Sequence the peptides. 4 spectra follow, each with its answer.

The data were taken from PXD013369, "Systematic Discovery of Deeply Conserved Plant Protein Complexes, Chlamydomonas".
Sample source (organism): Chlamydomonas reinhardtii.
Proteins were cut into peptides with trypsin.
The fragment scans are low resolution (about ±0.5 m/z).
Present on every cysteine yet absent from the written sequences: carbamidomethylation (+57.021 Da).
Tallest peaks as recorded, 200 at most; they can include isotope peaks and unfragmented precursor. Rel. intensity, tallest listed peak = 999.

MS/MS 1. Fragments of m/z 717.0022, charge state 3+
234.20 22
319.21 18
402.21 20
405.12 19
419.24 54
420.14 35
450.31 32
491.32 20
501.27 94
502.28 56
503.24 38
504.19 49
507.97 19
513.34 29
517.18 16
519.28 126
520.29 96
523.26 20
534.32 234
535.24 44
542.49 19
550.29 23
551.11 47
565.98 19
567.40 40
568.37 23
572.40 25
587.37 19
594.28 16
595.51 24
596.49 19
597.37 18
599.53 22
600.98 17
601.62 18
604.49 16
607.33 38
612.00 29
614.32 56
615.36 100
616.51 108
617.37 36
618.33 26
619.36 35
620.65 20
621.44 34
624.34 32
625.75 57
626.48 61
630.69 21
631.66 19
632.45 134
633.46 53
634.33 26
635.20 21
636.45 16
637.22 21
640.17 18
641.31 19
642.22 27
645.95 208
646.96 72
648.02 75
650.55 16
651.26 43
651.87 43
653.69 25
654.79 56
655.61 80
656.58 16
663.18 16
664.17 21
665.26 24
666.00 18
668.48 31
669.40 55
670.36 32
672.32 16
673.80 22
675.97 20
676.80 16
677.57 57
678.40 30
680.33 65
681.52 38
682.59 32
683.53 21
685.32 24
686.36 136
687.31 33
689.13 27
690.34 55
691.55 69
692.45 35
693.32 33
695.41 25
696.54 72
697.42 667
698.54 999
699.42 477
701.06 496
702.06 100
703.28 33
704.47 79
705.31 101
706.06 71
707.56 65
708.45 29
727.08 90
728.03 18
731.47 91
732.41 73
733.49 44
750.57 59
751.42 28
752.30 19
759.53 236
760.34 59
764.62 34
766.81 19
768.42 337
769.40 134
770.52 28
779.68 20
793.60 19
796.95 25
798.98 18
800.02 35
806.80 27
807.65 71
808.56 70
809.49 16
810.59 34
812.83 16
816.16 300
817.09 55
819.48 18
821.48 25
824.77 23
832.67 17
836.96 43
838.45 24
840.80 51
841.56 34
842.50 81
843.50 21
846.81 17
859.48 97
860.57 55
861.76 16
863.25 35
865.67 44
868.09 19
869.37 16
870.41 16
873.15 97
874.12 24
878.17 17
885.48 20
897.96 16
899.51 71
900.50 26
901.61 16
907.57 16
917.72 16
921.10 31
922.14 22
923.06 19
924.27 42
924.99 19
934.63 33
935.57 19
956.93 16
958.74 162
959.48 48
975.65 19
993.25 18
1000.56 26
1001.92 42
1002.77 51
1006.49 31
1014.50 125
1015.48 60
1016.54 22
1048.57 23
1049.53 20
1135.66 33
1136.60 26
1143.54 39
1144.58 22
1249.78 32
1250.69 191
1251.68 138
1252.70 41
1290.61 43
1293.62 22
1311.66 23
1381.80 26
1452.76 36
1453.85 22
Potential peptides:
1. FGNTVLVQFEDMAYDNASK, near certain
PTMs: none | Calculated mass: 2147.9834 Da
Fragment annotation: 234.20 (y2) | 419.24 (y4) | 501.27 (b5-H2O) | 519.28 (b5) | 534.32 (y5) | 535.24 (y5 13C) | 615.36 (b6-NH3) | 632.45 (b6) | 633.46 (b6 13C) | 645.95 (y11 2+) | 697.42 (y6) | 701.06 (y12-H2O 2+) | 727.08 (b13 2+) | 731.47 (b7) | 759.53 (y13 2+) | 768.42 (y7) | 769.40 (y7 13C) | 816.16 (y14 2+) | 842.50 (b8-NH3) | 843.50 (b8-NH3 13C) | 859.48 (b8) | 860.57 (b8 13C) | 899.51 (y8) | 900.50 (y8 13C) | 958.74 (b17 2+) | 1014.50 (y9) | 1015.48 (y9 13C) | 1135.66 (b10) | 1136.60 (b10 13C) | 1143.54 (y10) | 1144.58 (y10 13C) | 1250.69 (b11) | 1251.68 (b11 13C) | 1290.61 (y11) | 1381.80 (b12) | 1452.76 (b13) | 1453.85 (b13 13C)

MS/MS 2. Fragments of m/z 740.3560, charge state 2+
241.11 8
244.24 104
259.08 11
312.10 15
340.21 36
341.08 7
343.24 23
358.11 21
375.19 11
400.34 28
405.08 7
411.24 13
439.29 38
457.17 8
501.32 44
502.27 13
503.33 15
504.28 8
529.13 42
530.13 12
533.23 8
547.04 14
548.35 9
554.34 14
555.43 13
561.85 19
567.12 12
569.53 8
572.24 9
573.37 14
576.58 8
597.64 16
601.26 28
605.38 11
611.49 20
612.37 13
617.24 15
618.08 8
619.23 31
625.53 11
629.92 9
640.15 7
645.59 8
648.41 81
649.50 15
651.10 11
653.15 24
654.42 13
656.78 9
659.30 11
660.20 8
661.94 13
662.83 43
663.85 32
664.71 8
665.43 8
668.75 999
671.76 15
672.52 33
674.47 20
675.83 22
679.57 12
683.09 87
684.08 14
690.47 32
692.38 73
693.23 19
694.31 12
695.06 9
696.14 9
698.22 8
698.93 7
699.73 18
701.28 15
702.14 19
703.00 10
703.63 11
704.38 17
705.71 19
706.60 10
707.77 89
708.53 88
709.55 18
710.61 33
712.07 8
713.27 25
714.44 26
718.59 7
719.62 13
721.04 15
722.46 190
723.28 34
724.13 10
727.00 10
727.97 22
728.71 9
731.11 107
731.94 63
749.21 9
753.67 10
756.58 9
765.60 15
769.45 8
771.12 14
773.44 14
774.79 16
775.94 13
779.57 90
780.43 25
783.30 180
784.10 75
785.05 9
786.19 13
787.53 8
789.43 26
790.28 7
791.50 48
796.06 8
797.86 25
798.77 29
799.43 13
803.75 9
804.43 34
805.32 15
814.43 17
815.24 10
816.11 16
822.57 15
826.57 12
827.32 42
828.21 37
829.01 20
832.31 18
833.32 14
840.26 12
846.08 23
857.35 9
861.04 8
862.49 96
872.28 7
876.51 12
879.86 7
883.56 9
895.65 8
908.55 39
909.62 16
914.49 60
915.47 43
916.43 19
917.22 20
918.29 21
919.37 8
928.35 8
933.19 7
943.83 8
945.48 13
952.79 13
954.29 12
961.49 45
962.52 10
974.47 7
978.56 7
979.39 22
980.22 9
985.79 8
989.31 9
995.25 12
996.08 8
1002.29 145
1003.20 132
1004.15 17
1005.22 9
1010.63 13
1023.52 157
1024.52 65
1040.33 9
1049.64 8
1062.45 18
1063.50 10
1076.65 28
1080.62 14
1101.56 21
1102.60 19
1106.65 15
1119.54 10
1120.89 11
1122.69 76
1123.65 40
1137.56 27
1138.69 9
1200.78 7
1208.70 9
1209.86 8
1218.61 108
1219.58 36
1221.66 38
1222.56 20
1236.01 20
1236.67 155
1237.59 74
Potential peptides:
1. EEVVDEMFTGVPK, near certain
PTMs: none | Calculated mass: 1478.6963 Da
Fragment annotation: 244.24 (y2) | 340.21 (b3-H2O) | 343.24 (y3) | 358.11 (b3) | 400.34 (y4) | 439.29 (b4-H2O) | 501.32 (y5) | 502.27 (y5 13C) | 611.49 (y11 2+) | 648.41 (y6) | 649.50 (y6 13C) | 779.57 (y7) | 780.43 (y7 13C) | 804.43 (a7) | 908.55 (y8) | 909.62 (y8 13C) | 961.49 (b8-H2O) | 962.52 (b8-H2O 13C) | 979.39 (b8) | 980.22 (b8 13C) | 1023.52 (y9) | 1024.52 (y9 13C) | 1122.69 (y10) | 1123.65 (y10 13C) | 1137.56 (b10) | 1138.69 (b10 13C) | 1218.61 (b11-H2O) | 1219.58 (b11-H2O 13C) | 1221.66 (y11) | 1222.56 (y11 13C) | 1236.67 (b11) | 1237.59 (b11 13C)

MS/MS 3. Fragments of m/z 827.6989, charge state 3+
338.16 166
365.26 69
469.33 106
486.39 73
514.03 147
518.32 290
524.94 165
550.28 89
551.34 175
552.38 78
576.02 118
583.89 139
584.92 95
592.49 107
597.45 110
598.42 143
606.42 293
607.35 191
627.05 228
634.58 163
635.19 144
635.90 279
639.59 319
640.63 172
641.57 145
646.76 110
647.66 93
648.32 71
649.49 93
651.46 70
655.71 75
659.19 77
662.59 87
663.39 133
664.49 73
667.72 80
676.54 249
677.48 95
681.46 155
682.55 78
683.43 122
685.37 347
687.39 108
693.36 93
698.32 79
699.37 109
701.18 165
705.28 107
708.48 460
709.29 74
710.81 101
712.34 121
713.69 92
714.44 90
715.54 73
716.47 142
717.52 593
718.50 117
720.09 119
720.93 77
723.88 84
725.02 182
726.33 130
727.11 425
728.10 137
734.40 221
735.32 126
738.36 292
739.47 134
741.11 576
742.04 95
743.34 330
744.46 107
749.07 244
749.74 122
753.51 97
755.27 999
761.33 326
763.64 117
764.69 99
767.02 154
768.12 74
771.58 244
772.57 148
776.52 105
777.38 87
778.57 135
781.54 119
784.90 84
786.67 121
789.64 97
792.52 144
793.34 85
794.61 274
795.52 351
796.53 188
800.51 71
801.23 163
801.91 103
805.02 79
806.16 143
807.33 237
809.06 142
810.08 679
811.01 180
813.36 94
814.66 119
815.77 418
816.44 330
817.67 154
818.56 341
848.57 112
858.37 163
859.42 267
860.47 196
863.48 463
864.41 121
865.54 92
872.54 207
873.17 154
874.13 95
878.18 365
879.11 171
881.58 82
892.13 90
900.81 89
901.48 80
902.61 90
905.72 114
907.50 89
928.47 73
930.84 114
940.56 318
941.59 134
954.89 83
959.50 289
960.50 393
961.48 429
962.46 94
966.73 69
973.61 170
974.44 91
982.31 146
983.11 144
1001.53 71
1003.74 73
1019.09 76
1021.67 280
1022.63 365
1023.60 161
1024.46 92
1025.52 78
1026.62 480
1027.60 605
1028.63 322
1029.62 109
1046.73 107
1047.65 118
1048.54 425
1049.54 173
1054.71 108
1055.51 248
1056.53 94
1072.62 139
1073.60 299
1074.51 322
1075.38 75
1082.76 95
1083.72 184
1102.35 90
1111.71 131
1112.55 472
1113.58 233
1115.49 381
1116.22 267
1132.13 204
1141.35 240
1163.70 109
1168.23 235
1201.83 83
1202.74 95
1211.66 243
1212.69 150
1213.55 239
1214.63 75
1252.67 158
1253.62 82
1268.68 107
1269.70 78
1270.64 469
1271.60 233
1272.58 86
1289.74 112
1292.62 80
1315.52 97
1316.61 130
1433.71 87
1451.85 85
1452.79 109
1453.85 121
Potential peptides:
1. AEPHDALEGQYGTGDDSGYGSNLK, near certain
PTMs: none | Calculated mass: 2480.0728 Da
Fragment annotation: 518.32 (y5) | 550.28 (b5) | 635.90 (y13 2+) | 681.46 (y6) | 682.55 (y6 13C) | 685.37 (b13 2+) | 717.52 (y14 2+) | 734.40 (b7) | 735.32 (b7 13C) | 738.36 (y7) | 739.47 (y7 13C) | 761.33 (y22 3+) | 771.58 (b15 2+) | 781.54 (y15 2+) | 810.08 (y16 2+) | 863.48 (b8) | 864.41 (b8 13C) | 872.54 (b17 2+) | 940.56 (y9) | 941.59 (y9 13C) | 966.73 (y19 2+) | 1048.54 (b10) | 1049.54 (b10 13C) | 1054.71 (b21 2+) | 1055.51 (y10) | 1056.53 (y10 13C) | 1111.71 (b22 2+) | 1112.55 (y11) | 1113.58 (y11 13C) | 1141.35 (y22 2+) | 1168.23 (b23 2+) | 1211.66 (b11) | 1212.69 (b11 13C) | 1213.55 (y12) | 1214.63 (y12 13C) | 1268.68 (b12) | 1269.70 (b12 13C) | 1270.64 (y13) | 1271.60 (y13 13C) | 1433.71 (y14)

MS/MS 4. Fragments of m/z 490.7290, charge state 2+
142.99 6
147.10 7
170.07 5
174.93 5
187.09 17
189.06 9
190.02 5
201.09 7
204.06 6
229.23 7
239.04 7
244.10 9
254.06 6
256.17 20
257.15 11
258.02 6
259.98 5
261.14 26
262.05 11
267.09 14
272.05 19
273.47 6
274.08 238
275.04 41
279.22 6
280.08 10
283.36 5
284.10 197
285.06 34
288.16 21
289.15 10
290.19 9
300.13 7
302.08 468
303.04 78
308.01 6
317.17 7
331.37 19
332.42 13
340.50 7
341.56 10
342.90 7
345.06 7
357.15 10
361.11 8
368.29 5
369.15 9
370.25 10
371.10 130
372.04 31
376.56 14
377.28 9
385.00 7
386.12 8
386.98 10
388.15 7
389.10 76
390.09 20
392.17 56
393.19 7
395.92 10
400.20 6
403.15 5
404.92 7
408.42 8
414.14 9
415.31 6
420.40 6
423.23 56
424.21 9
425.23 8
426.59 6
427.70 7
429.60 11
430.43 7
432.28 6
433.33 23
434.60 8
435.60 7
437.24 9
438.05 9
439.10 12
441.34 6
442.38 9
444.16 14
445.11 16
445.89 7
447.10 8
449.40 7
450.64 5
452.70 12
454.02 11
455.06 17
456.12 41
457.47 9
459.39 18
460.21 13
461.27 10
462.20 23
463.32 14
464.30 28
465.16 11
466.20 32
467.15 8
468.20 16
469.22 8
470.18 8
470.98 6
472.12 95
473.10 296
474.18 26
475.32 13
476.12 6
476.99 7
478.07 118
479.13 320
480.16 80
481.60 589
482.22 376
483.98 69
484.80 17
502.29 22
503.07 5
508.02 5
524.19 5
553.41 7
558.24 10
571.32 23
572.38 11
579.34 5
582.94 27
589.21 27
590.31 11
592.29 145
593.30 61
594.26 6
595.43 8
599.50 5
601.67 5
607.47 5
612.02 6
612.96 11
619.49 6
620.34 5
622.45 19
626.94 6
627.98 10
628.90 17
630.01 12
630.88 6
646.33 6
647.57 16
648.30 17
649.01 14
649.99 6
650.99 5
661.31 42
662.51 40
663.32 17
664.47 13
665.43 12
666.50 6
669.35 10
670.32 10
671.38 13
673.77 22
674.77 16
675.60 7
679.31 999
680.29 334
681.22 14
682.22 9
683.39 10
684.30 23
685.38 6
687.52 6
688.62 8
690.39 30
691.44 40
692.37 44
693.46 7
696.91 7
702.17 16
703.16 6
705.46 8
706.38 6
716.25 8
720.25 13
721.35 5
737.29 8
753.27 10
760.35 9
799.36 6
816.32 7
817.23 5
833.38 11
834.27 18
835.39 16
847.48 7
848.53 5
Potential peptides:
1. DWSISMNK, near certain
PTMs: none | Calculated mass: 979.4433 Da
Fragment annotation: 261.14 (y2) | 274.08 (a2) | 284.10 (b2-H2O) | 302.08 (b2) | 371.10 (b3-H2O) | 389.10 (b3) | 390.09 (b3 13C) | 392.17 (y3) | 393.19 (y3 13C) | 433.33 (y7 2+) | 462.20 (y4-NH3) | 479.13 (y4) | 480.16 (y4 13C) | 481.60 (prec-H2O 2+) | 502.29 (b4) | 571.32 (b5-H2O) | 572.38 (b5-H2O 13C) | 589.21 (b5) | 590.31 (b5 13C) | 592.29 (y5) | 593.30 (y5 13C) | 661.31 (y6-H2O) | 679.31 (y6) | 680.29 (y6 13C)